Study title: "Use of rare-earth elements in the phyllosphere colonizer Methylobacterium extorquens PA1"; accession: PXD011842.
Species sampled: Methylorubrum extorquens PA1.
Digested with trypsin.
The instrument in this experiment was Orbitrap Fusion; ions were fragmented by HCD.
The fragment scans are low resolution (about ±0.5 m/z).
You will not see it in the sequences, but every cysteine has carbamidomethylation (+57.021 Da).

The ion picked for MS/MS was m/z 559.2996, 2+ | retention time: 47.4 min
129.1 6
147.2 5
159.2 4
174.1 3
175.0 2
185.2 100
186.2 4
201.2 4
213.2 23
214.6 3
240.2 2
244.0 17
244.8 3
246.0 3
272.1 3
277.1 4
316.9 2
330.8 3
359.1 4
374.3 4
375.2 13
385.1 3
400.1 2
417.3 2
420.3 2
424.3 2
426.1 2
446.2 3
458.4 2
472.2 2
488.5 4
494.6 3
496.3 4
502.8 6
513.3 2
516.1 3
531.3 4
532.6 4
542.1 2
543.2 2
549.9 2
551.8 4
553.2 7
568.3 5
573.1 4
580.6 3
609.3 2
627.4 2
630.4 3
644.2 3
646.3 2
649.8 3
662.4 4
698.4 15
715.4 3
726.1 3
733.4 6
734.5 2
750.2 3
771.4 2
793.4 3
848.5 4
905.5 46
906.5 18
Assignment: LVGDSSALMPK
Posterior probability: 99%
Other possibilities: nothing close
PTMs: none; Monoisotopic mass: 1116.5849 Da; Precursor error: -0.2 ppm; Backbone bonds with an ion: 8 of 10
Peaks accounted for:
* 147.2 = y1 +K
* 244.0 = y2 +P
* 375.2 = y3 +M
* 488.5 = y4 +L
* 646.3 = y6 +SA
* 733.4 = y7 +S
* 848.5 = y8 +D
* 905.5 = y9 +G
* 213.2 = b2 +LV
* 630.4 = b7
* 129.1 = y1-18
* 185.2 = a2
* 531.3 = a6
* 734.5 = y7 iso1
* 906.5 = y9 iso1